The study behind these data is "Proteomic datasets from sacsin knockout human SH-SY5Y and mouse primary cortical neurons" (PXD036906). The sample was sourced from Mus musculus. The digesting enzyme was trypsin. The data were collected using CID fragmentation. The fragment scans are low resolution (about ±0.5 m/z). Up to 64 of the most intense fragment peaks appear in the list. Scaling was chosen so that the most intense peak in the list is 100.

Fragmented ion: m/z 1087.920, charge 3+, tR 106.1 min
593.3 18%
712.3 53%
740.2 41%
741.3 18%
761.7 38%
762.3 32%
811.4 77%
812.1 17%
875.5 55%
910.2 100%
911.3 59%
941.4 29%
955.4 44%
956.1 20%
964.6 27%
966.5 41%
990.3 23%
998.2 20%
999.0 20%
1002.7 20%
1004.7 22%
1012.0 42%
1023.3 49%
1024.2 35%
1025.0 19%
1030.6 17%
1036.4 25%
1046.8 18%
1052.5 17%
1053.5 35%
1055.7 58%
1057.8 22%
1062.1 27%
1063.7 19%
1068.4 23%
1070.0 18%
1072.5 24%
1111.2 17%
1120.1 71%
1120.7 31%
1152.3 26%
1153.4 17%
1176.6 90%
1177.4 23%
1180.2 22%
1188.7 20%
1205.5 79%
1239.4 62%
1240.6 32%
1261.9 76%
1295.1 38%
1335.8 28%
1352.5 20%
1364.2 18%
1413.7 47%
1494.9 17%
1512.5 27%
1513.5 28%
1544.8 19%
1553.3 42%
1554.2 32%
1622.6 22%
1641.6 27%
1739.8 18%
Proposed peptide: (+229.16)-NC(+57.02)LLRPGSPAQVVQC(+57.02)ISELGIFGVYVR
Probability: 99%
Modified residues: a TMT 6/10/11-plex tag on the N-terminus, carbamidomethylation on C2 and carbamidomethylation on C15 | Theoretical neutral mass: 3260.7365 Da | Bonds covered: 16 of 26 | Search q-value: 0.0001
Assigned peaks:
| m/z | ion |
|---|---|
| 593.3 | y_5 |
| 740.2 | y_6 |
| 910.2 | y_8 |
| 1023.3 | y_9 |
| 1152.3 | y_10 |
| 1239.4 | y_11 |
| 1352.5 | y_12 |
| 1512.5 | y_13 |
| 1739.8 | y_15 |
| 1068.4 | y_19 2+ |
| 1188.7 | y_22 2+ |
| 712.3 | b_11 2+ |
| 761.7 | b_12 2+ |
| 811.4 | b_13 2+ |
| 875.5 | b_14 2+ |
| 955.4 | b_15 2+ |
| 1012.0 | b_16 2+ |
| 1055.7 | b_17 2+ |
| 1120.1 | b_18 2+ |
| 1176.6 | b_19 2+ |
| 1205.5 | b_20 2+ |
| 1261.9 | b_21 2+ |
| 1413.7 | b_24 2+ |
| 1494.9 | b_25 2+ |
| 741.3 | y_6 isotope |
| 911.3 | y_8 isotope |
| 1024.2 | y_9 isotope |
| 1153.4 | y_10 isotope |
| 1513.5 | y_13 isotope |